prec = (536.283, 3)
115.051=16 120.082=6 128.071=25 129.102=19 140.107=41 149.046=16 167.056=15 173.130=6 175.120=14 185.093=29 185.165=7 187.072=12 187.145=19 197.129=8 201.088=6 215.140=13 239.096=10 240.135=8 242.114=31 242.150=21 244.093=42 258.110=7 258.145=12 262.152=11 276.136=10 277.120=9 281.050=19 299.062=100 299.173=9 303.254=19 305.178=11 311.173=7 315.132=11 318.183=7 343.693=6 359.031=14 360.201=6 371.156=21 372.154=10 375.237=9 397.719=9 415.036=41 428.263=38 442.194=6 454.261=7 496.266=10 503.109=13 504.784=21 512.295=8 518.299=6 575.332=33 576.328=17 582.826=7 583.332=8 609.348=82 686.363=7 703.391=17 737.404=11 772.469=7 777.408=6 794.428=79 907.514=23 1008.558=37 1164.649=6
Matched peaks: y1 = 175.120; internal GVT-H2O = 240.135; internal GVT = 258.145; y2 = 262.152; internal LGQ = 299.173; y5++ = 305.178; internal GE[+57.0215]A = 315.132; y6-H2O++ = 360.201; b4 = 372.154; y3 = 375.237; y7++ = 397.719; y8++ = 454.261; y9-NH3++ = 496.266; y9++ = 504.784; y4 = 512.295; y11++ = 582.826; y11++ isotope = 583.332; y5 = 609.348; y6 = 737.404; y7-NH3 = 777.408; y7 = 794.428; y8 = 907.514; y9 = 1008.558; y11 = 1164.649
Putative peptide: AGGE[+57.0215]AGVTLGQPHLSR
Certainty: 65%
Could also be: something else (prob. 35%)
Neutral mass: 1605.827 Da

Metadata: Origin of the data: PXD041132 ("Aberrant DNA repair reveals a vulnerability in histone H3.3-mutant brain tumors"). The sample comes from Homo sapiens. Sample conditions: strain: U2OS; material: cells (histone gel bands from total extract). The proteins underwent trypsin digestion. Instrument: Q Exactive HF; fragmentation: HCD.